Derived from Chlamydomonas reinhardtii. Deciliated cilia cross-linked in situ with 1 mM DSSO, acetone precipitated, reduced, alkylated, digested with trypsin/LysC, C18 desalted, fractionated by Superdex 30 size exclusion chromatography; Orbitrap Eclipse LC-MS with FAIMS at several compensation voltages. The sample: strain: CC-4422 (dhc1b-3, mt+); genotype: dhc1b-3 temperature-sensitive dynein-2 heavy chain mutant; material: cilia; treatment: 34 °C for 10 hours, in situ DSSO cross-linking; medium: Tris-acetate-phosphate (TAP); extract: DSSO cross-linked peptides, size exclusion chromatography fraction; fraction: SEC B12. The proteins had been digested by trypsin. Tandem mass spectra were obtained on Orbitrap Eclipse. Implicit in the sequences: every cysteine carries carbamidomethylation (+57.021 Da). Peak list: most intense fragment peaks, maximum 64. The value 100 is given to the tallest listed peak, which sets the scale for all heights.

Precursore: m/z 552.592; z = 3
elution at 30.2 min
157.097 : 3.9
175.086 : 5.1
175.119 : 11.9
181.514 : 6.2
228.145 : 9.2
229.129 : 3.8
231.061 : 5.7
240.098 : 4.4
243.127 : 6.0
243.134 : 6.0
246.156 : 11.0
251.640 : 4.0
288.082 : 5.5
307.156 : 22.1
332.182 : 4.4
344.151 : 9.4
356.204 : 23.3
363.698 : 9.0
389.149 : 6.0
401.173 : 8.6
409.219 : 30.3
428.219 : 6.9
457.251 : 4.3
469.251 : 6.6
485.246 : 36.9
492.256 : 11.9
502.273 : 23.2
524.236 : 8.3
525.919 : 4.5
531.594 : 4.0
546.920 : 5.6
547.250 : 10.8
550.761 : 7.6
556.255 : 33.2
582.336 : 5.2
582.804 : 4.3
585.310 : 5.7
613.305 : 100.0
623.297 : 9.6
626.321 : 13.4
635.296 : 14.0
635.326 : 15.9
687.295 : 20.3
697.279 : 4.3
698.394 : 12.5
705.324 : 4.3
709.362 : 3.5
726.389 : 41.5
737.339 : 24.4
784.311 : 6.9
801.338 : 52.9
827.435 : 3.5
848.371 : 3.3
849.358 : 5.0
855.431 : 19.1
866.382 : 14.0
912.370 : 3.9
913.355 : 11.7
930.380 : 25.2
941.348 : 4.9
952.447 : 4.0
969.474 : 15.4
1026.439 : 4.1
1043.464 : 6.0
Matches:
1. RAQEQLENMM[Oxidation]YAR (99%)
PTMs: oxidation on M10; Formula: C67H110N22O23S2; Calculated mass: 1654.7556 Da; Bond coverage: 11 of 12; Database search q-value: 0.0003; Observed mass: 1654.754 Da; Residues the ladder does not order: R1-A2
Peak annotations: 175.119 is y(1), 246.156 is y(2), 409.219 is y(3), 556.255 is y(4), 687.295 is y(5), 344.151 is y(5)++, 801.338 is y(6), 401.173 is y(6)++, 930.380 is y(7), 1043.464 is y(8), 228.145 is b(2), 356.204 is b(3), 485.246 is b(4), 243.127 is b(4)++, 613.305 is b(5), 307.156 is b(5)++, 726.389 is b(6), 363.698 is b(6)++, 855.431 is b(7), 428.219 is b(7)++, 969.474 is b(8), 550.761 is b(9)++, 229.129 is y(2)-NH3, 492.256 is y(4)-CH4SO, 623.297 is y(5)-CH4SO, 737.339 is y(6)-CH4SO, 784.311 is y(6)-NH3, 866.382 is y(7)-CH4SO, 912.370 is y(7)-H2O, 913.355 is y(7)-NH3, 1026.439 is y(8)-NH3, 709.362 is b(6)-NH3, 952.447 is b(8)-NH3, 457.251 is a(4), 585.310 is a(5), 698.394 is a(6), 827.435 is a(7), 546.920 is precursor-NH3+++, 243.134 is internal LE, 547.250 is precursor-NH3+++ isotope